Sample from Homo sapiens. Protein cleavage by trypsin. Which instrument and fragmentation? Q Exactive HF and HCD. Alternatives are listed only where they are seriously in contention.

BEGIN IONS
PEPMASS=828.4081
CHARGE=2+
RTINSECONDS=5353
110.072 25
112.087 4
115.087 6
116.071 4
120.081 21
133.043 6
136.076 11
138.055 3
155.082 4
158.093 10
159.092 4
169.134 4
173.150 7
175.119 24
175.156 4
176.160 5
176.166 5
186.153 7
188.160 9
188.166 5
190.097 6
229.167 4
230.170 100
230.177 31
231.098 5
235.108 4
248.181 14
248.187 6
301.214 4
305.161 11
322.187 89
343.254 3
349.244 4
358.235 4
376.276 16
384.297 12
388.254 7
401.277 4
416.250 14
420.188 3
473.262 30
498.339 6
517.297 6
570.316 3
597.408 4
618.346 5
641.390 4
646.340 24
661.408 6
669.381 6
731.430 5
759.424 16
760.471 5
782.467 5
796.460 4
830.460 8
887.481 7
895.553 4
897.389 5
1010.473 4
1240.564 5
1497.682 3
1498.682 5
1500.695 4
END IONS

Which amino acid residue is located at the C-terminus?
Arginine [R].

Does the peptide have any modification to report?
The answer is yes: a TMT 6/10/11-plex tag on the N-terminus and carbamidomethylation on C7.

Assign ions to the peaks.
* 175.119 = y1
* 322.187 = y2
* 897.389 = y8
* 1010.473 = y9
* 1240.564 = y11
* 416.250 = b1
* 517.297 = b2
* 646.340 = b3
* 759.424 = b4
* 830.460 = b5
* 887.481 = b6
* 158.093 = y1-NH3
* 305.161 = y2-NH3
* 420.188 = y3-NH3
* 388.254 = a1
* 618.346 = a3
* 731.430 = a4
* 112.087 = imm(R-NH3)
* 120.081 = imm(F)
* 133.043 = imm(C(cam))
* 159.092 = imm(W)
* 230.170 = whole tag

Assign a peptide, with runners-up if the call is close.
[TMT6plex]-WTELAGC[Carbamidomethyl]TADFR (99%)

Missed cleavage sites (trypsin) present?
None.

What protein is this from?
Vesicular integral-membrane protein VIP36 (LMAN2, Q12907), residues 196 to 207.

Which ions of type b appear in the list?
b1, b2, b3, b4, b5 and b6.